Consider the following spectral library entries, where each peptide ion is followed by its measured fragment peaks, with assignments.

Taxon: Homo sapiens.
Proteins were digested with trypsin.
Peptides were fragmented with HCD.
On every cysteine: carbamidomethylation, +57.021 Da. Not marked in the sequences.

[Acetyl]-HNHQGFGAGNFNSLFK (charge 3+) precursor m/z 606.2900
110.07:217 immonium H
120.08:825 immonium F
129.10:245 y1-H2O
130.09:150 y1-NH3
136.08:599
147.11:301 y1
152.08:130 a1
166.09:150
180.08:145 b1
216.10:136
237.12:166
249.12:165
251.11:154
262.12:139 internal NF
277.12:315
294.12:166 b2
294.18:294 y2
307.63:189
308.63:244 b5(2+)
367.16:239
368.17:335
401.16:126
409.67:304
410.68:420 b7(2+)
431.18:165 b3
494.30:122 y4
551.33:999
591.32:171 y5-NH3
608.34:231 y5
616.26:184 b5
621.34:466
714.38:174
721.44:212
755.42:210 y6
822.49:161
844.44:276
862.45:300
869.45:217 y7
926.48:386 y8
1054.53:257 y10
Chance of being right: 99%

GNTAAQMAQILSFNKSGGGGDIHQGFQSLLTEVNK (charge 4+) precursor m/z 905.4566
172.07:466 b2
200.10:325 internal AQ
226.12:265
255.11:781 b3-H2O
261.16:408 y2
273.12:460 b3
326.15:559 b4-H2O
331.15:288 internal AQM
344.16:189 b4
360.23:215 y3
397.18:261 b5-H2O
398.17:196 b5-NH3
526.23:185 b6-NH3
590.32:292 y5
750.89:319 y13(2+)
807.44:553 y14(2+)
878.78:178
959.17:296
959.50:180
982.51:451 y28(3+)
1022.52:345 y20(2+)
1023.50:222
1026.19:272 y29(3+)
1026.52:744 y29(3+) M+1
1063.21:309
1068.89:290 y30(3+)
1069.21:648 y30(3+) M+1
1092.55:386 y31(3+)
1092.89:999 y31(3+) M+1
1116.23:240 y32(3+)
1117.26:239
1235.66:401 y11
1260.65:224
1261.13:371
1317.17:241 y25(2+)
1317.67:454 y25(2+) M+1
1363.72:185 y12
1364.73:216 y12 M+1
1373.71:256 y26(2+)
1374.19:237
Chance of being right: 99%